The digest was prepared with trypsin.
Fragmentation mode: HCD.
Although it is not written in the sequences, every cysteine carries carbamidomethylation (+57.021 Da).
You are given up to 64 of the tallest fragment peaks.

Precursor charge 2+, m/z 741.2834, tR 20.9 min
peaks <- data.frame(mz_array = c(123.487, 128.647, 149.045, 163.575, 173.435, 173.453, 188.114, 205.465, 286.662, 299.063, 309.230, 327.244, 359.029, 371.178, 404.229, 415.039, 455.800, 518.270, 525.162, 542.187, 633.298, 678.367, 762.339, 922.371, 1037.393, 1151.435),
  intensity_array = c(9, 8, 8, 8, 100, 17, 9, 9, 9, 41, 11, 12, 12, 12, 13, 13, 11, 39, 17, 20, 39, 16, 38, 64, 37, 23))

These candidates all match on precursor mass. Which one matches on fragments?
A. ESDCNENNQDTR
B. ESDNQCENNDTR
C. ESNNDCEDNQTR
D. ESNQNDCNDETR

C

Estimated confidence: confident
What each peak is: y3 404.23, y4 518.27, b5-H2O 542.19, y5 633.30, y6 762.34, y7 922.37, y8 1037.39, y9 1151.44